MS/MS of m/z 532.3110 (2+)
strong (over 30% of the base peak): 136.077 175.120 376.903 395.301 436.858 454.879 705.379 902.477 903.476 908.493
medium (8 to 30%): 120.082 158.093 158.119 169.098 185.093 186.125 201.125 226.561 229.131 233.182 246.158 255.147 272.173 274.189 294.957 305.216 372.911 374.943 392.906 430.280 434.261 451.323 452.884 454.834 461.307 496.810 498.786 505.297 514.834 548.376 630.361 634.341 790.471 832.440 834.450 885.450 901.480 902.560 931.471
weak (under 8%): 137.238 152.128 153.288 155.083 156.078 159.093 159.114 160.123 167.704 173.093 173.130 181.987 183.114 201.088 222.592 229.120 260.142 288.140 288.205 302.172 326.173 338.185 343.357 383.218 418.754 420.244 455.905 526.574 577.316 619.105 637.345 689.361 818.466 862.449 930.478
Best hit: [+304.2071]-EAEALAR (prob. 0.90)
Mods: a TMTpro tag on the N-terminus
Calculated mass: 1062.5994 Da
Intensity explained: 22%
Cleavages seen: 6 of 6
Peak assignments: 175.120 (y1), 246.158 (y2), 430.280 (y4), 630.361 (y6), 434.261 (b1), 505.297 (b2), 634.341 (b3), 705.379 (b4), 818.466 (b5), 158.093 (y1-NH3), 229.131 (y2-NH3), 790.471 (a5), 305.216 (intact tag)

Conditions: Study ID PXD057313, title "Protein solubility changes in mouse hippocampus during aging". The sample analysed here came from Mus musculus. Protein digestion was performed with trypsin. Spectra were acquired by HCD fragmentation; the instrument was Orbitrap Exploris 480.